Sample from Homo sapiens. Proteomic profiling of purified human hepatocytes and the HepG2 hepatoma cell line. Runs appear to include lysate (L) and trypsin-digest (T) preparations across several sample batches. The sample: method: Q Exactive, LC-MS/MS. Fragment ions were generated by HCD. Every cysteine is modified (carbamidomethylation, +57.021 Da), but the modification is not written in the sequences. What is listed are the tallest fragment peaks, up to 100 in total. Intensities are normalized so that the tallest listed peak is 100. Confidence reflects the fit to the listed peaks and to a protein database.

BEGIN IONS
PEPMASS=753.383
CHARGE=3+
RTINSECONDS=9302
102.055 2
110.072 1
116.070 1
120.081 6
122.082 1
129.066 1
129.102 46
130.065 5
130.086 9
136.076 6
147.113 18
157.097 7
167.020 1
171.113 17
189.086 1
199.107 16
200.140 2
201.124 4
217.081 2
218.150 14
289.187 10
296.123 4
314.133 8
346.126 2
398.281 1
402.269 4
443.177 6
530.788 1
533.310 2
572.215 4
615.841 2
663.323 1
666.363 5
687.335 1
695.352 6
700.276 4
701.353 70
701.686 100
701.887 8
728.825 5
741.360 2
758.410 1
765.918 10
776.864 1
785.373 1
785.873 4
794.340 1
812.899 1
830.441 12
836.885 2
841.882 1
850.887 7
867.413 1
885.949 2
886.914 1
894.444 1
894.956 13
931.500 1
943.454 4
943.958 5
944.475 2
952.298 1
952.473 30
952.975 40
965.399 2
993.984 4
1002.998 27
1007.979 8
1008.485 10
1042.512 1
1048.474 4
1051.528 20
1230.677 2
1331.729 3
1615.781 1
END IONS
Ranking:
* GVPTDEEQATGLEREIMLAAK: 0.99
Modifications: none; Calculated mass: 2257.1260 Da; Share of listed intensity explained: 85%; Protein match: Cytochrome c oxidase subunit 5B, mitochondrial (COX5B, P10606); Taxon: Homo sapiens; Precursor neutral mass: 2257.127 Da
Annotation:
y1	147.113
y2	218.150
y3	289.187
y4	402.269
y5	533.310
y9^2	530.788
y11	1230.677
y11^2	615.841
y12	1331.729
y12^2	666.363
y13^2	701.887
y14^2	765.918
y15^2	830.441
y16^2	894.956
y17^2	952.473
y18^2	1002.998
y19^2	1051.528
y19^3	701.353
b2	157.097
y1-NH3	130.086
y2-H2O	200.140
y2-NH3	201.124
y7-NH3	758.410
y16-H2O^2	885.949
y17-H2O^2	943.454
y17-NH3^2	943.958
y18-H2O^2	993.984
y19-H2O^2	1042.512
a2	129.102
int. GL	171.113
int. TD-CO	189.086
int. PT	199.107
int. TD	217.081
int. PTD-H2O	296.123
int. PTD	314.133
int. TDE	346.126
int. PTDE	443.177
int. PTDEE	572.215
int. PTDEEQ	700.276
E immonium	102.055
y19^3 M+1	701.686
y17^2 M+1	952.975